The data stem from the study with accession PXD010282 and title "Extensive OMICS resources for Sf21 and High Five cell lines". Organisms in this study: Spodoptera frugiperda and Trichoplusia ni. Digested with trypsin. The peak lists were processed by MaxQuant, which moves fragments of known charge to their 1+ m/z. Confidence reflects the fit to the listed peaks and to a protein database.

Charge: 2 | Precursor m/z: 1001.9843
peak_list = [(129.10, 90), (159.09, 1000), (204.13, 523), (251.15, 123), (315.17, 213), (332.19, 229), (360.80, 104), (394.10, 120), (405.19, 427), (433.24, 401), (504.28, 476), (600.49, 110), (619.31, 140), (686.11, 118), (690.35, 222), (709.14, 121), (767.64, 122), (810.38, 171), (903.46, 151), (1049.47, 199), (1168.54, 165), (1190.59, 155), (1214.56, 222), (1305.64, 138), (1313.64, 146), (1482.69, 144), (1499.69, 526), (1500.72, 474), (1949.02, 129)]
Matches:
  FAWVGHDSSINVADATQGK | secure
Chemical formula: C88H131N25O29 | Monoisotopic mass: 2001.9545 Da | Precursor mass error: -0.2 ppm | Matched intensity: 73% | Precursor neutral mass: 2001.954 Da | Stretches of unproven order: F1-W3, V4-H6, S8-I10, G18-K19
What each peak is: 129.10 = y1-H2O, 159.09 = imm W, 204.13 = y2, 315.17 = y3-NH3, 332.19 = y3, 405.19 = b3, 433.24 = y4, 504.28 = y5, 619.31 = y6, 690.35 = y7, 903.46 = y9, 1190.59 = y12, 1214.56 = b11, 1305.64 = y13, 1313.64 = b12, 1482.69 = b14-NH3, 1499.69 = b14